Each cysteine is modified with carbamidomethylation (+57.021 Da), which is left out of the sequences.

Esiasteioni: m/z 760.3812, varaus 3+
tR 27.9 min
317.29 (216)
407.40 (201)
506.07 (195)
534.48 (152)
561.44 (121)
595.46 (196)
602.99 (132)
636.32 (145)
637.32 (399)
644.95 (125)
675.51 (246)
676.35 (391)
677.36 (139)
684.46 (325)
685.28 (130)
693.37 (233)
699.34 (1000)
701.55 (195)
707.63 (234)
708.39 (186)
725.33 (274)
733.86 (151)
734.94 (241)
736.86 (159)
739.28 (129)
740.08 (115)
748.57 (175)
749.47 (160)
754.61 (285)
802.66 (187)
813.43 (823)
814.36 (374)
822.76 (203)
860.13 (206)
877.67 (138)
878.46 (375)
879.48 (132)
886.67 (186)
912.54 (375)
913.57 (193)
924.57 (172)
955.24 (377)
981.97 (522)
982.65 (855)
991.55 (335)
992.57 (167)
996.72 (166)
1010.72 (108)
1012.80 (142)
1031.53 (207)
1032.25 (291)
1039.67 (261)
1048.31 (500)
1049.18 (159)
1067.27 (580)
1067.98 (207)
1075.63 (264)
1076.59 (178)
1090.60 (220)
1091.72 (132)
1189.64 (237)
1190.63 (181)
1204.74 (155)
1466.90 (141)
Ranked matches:
1. ALADHQLEIVNYVHDEDVAK (prob. 0.99)
Elemental formula: C100H155N27O34
Calculated monoisotopic mass: 2278.1230 Da
Explained intensity: 74%
Bonds covered: 18 of 19
Neutral mass: 2278.122 Da
Peaks accounted for: 317.29 y3, 407.40 y7++, 561.44 y5, 595.46 y10++, 602.99 b11++, 636.32 b6, 637.32 y16+++, 644.95 y11++, 675.51 b12-H2O++ or y17+++, 676.35 y6, 677.36 y6 13C, 684.46 b12++, 699.34 y18+++, 701.55 y12++, 733.86 b13++, 736.86 y19+++, 754.61 prec-H2O+++, 802.66 b14++, 813.43 y7, 814.36 y7 13C, 822.76 y14++, 860.13 b15++, 877.67 y15-H2O++, 878.46 b8, 879.48 b8 13C, 886.67 y15++, 912.54 y8, 913.57 y8 13C, 924.57 b16++, 955.24 y16++, 981.97 b17++, 991.55 b9, 992.57 b9 13C, 1012.80 y17++, 1031.53 b18++, 1048.31 y18++, 1067.27 b19++, 1075.63 y9, 1076.59 y9 13C, 1090.60 b10, 1091.72 b10 13C, 1189.64 y10, 1190.63 y10 13C, 1204.74 b11, 1466.90 b13

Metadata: The material is from Eubacterium limosum. Recorded for this sample: strain: ATCC 8486; material: cells; medium: defined medium with 50 mM proline betaine; treatment: growth substrate proline betaine. The peptides result from digestion with trypsin. Acquisition instrument: Orbitrap Fusion. Fragment m/z values are accurate only to about 0.5.